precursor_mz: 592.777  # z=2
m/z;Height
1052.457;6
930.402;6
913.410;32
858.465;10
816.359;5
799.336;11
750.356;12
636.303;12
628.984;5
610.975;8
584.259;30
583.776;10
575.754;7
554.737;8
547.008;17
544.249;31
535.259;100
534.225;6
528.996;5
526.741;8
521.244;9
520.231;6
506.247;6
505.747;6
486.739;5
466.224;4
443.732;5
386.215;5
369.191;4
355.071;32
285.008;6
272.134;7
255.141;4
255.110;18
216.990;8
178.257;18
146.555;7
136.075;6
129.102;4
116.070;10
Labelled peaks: 116.07 -> y1 | 136.08 -> Imm-Y | 255.11 -> b2-NH3 | 255.14 -> y2-NH3 | 272.13 -> b2 | 369.19 -> y3-NH3 | 386.22 -> y3 | 521.24 -> RYNS internal | 535.26 -> y8^2 | 583.78 -> p-H2O^2 | 584.26 -> p-NH3^2 | 636.30 -> y5 | 750.36 -> y6 | 799.34 -> b6 | 913.41 -> y7 | 1052.46 -> b8-NH3
Likeliest peptide: DRYNSYNRP
Confidence: 0.99
Mods: none
Formula: C50H73N17O17
Theoretical neutral mass: 1183.5370 Da
Intensity explained: 55%
Cleavages seen: 6 of 8
Measured neutral mass: 1183.539 Da

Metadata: The analysed material came from Homo sapiens. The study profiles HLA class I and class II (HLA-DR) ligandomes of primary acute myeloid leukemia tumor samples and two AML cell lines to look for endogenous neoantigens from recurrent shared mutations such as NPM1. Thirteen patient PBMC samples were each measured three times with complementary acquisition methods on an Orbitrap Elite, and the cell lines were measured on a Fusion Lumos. The sample: clinical group: acute myeloid leukemia; extract: HLA-bound peptides (immunoprecipitation). No protease was used to prepare these peptides. Fragment ions were generated by HCD.